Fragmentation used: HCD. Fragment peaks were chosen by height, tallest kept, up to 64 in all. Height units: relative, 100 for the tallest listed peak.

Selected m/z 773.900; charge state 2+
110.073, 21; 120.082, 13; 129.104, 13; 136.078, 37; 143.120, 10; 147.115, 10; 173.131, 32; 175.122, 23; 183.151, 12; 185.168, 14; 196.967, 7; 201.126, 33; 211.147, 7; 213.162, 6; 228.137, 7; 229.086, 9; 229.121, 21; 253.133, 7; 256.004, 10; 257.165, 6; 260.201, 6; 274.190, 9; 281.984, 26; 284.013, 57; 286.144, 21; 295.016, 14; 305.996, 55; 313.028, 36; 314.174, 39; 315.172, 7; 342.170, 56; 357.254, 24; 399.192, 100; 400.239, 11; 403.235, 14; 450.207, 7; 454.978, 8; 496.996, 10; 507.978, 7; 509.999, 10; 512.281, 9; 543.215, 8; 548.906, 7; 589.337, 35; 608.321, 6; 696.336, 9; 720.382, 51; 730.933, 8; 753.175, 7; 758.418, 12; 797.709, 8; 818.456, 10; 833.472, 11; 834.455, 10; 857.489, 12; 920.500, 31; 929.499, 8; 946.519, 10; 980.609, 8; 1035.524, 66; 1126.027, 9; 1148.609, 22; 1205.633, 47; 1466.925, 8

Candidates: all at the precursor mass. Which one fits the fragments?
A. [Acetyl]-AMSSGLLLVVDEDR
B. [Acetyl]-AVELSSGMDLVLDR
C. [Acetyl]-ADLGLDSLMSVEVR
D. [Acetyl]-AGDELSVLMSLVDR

Choose C, [Acetyl]-ADLGLDSLMSVEVR. Match counts for b and y ions: 2 for A, 4 for B, 13 for C and 3 for D.

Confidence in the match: confident, 99%
Peak assignments: [(173.13, "SL-CO internal"), (175.12, "y(1)"), (201.13, "SL internal"), (229.09, "b(2)"), (229.12, "DL internal"), (257.17, "y(2)-NH3"), (274.19, "y(2)"), (286.14, "DLG internal"), (314.17, "a(3)"), (342.17, "b(3)"), (399.19, "b(4)"), (403.24, "y(3)"), (512.28, "b(5)"), (589.34, "y(5)"), (696.34, "b(7)-H2O"), (720.38, "y(6)"), (833.47, "y(7)"), (920.50, "y(8)"), (1035.52, "y(9)"), (1148.61, "y(10)"), (1205.63, "y(11)")]